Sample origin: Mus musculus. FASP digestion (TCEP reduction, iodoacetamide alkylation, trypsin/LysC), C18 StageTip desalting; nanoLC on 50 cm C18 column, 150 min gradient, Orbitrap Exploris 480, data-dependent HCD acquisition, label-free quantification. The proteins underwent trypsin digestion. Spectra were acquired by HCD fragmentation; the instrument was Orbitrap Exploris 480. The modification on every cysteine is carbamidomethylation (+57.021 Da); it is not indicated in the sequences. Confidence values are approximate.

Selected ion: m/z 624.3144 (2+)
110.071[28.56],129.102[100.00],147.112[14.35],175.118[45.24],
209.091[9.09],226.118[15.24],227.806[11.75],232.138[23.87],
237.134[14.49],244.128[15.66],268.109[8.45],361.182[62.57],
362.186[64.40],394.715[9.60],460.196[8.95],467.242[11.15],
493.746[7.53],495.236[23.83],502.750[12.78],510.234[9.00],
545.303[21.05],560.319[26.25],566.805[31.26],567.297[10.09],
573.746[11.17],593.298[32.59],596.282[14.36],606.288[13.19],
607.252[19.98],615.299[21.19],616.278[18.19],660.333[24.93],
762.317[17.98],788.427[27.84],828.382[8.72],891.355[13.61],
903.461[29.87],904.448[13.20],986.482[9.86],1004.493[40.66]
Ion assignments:
ion	m/z
y1 +R	175.12
y4 +EQI	545.30
y5 +D	660.33
y6 +K	788.43
y6²⁺	394.72
y7 +D	903.46
y8 +T	1004.49
y8²⁺	502.75
y9²⁺ +K	566.81
b2 +DK	244.13
b4 +TD	460.20
y8-H2O	986.48
y8-H2O²⁺	493.75
b2-H2O	226.12
p-H2O²⁺	615.30
Candidate peptides: {"DKTDKDEQIR": 0.99}
Elemental formula: C50H86N16O21 | Precursor mass error: -0.9 ppm | Explained intensity: 36% | Cleavages seen: 7 of 9 | Species: Mus musculus | Observed mass: 1246.614 Da